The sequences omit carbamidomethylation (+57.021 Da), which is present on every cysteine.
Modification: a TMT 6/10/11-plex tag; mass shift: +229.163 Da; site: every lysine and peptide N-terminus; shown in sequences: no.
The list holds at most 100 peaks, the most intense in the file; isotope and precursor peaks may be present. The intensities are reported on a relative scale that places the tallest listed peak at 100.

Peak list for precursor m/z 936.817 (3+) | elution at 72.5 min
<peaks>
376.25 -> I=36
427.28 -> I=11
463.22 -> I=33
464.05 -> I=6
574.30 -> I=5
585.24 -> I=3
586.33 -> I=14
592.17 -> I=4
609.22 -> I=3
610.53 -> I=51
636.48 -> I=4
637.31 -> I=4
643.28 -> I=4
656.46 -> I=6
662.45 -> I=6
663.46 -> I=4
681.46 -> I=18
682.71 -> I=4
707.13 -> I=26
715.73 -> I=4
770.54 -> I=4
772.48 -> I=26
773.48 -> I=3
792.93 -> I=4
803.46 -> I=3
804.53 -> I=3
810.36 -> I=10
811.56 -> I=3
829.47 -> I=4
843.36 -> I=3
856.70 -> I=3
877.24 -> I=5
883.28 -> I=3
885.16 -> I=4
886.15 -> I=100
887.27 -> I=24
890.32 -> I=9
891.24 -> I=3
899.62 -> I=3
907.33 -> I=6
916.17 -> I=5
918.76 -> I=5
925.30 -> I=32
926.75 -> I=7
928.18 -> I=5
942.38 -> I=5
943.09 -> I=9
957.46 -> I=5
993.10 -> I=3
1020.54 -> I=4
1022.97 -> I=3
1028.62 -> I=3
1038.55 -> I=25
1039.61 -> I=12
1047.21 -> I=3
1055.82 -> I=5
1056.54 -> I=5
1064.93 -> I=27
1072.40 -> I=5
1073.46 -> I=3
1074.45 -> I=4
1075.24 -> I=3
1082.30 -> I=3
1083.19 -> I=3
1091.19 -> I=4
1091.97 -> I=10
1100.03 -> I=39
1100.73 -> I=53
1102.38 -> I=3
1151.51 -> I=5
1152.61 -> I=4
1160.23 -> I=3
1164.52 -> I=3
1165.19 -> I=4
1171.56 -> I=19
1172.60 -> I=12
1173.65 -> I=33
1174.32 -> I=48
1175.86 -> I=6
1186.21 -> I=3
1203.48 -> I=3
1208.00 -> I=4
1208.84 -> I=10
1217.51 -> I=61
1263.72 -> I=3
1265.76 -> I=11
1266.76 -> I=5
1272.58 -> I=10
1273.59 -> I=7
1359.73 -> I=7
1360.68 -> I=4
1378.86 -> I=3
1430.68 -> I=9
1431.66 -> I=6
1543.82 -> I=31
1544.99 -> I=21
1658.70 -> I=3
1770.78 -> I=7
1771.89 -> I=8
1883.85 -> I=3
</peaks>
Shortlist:
1) SYYEANDVTSAINIIDEAFSK [confident]
Elemental formula: C120[13C]8H196N26[15N]2O42 | Bond coverage: 15 of 20 | Organism: Homo sapiens | Residues whose order the peaks leave open: S1-Y3, E4-A5, D7-V8, I15-D16
Interpreted peaks: 376.25 (y(1)), 463.22 (y(2)), 610.53 (y(3)), 681.46 (y(4)), 810.36 (y(5)), 1038.55 (y(7)), 1265.76 (y(9)), 1378.86 (y(10)), 926.75 (y(15)²⁺), 643.28 (b(3)), 843.36 (b(5)), 957.46 (b(6)), 1171.56 (b(8)), 586.33 (b(8)²⁺), 1272.58 (b(9)), 1359.73 (b(10)), 1430.68 (b(11)), 1543.82 (b(12)), 829.47 (b(13)²⁺), 886.15 (b(14)²⁺), 1064.93 (b(17)²⁺), 1100.03 (b(18)²⁺), 1173.65 (b(19)²⁺), 1217.51 (b(20)²⁺), 1020.54 (y(7)-H2O), 707.13 (b(11)-H2O²⁺), 772.48 (b(4) or b(12)²⁺), 464.05 (y(2)+i), 811.56 (y(5)+i), 1039.61 (y(7)+i), 1172.60 (b(8)+i), 1266.76 (y(9)+i), 1273.59 (b(9)+i), 1360.68 (b(10)+i), 1431.66 (b(11)+i), 1544.99 (b(12)+i)

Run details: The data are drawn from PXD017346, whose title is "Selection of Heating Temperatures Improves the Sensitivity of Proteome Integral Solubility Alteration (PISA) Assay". Organism of origin: Homo sapiens. Conditions of this sample: material: cell line lysate. Enzyme used for proteolysis: trypsin. Spectra were recorded on Orbitrap Fusion using CID fragmentation. Low-resolution MS/MS; allow 0.5 m/z on fragment masses.